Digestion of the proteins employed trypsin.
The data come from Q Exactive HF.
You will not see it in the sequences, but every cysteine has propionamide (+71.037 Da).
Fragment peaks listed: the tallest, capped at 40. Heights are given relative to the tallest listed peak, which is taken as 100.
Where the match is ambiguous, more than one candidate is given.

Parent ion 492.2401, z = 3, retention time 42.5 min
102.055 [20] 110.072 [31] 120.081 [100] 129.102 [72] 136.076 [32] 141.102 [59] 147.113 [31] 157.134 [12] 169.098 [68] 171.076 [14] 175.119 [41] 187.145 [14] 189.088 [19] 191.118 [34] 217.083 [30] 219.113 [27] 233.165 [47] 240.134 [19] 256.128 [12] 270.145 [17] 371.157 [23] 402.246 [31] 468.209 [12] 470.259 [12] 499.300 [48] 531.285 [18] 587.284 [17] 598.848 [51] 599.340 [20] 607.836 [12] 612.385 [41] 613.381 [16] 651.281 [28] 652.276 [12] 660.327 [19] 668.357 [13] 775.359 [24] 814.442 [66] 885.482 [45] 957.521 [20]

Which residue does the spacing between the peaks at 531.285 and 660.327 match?
The peaks are 129.042 apart, matching glutamate (E) with residue mass 129.043.

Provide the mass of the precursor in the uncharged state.
1473.698 Da, where the mass equals 3 times (m/z − 1.00728).

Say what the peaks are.
175.119: y1 +R | 402.246: y3 +IN | 531.285: y4 +E | 660.327: y5 +E | 775.359: y6 +D | 217.083: b2 +TD | 468.209: b5-H2O | 189.088: a2 | 102.055: E immonium

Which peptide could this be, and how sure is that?
TDPATLTDEEINR
Confidence in the match: near certain

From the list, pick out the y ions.
y1, y3, y4, y5 and y6.

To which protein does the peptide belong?
C-1-tetrahydrofolate synthase, cytoplasmic (MTHFD1, A4FUD0), residues 505 to 517.

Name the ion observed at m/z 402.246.
m/z 402.246 is identified as y3, representing the last 3 residues (INR), charge 1+.

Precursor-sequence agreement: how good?
A theoretical m/z of 492.2388 puts the error at +2.5 ppm.